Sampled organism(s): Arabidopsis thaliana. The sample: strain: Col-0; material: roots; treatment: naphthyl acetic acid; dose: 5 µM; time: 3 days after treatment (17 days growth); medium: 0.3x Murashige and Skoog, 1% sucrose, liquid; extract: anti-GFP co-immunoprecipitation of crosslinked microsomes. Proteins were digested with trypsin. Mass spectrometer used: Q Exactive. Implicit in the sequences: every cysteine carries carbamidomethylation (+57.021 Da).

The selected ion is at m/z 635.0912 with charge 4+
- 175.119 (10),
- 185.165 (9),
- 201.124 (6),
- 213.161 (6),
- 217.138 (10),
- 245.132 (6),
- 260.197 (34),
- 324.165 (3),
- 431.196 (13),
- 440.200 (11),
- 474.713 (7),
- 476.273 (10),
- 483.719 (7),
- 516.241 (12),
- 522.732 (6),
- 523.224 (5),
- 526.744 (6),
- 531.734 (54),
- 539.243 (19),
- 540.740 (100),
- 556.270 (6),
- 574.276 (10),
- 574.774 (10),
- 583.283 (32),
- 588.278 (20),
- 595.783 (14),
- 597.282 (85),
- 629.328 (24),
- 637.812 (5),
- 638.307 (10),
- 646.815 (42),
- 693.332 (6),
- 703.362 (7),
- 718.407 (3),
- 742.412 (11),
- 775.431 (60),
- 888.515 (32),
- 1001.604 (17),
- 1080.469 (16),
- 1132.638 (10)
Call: (+42.01)-ELRDHADSNIVIMLIGNKTDLK
Confidence: moderate
Also possible: none
Ion assignments: b(9)++ at 540.740, b(10)++ at 597.282, y(7)+ at 775.431, b(9)-H2O++ at 531.734, b(11)++ at 646.815, y(2)+ at 260.197, y(8)+ at 888.515, b(10)-H2O++ at 588.278, b(4)-NH3+ at 539.243, y(9)+ at 1001.604, b(9)+ at 1080.469, b(7)-H2O++ at 431.196, b(7)++ at 440.200, y(10)+ at 1132.638, b(11)-NH3++ at 638.307, IM-CO internal at 217.138, y(4)+ at 476.273, IV-CO internal at 185.165, b(12)++ at 703.362, b(8)-H2O++ at 474.713, b(8)++ at 483.719, b(5)+ at 693.332, IM internal at 245.132, IV internal at 213.161, b(4)+ at 556.270, b(11)-H2O++ at 637.812, y(6)+ at 718.407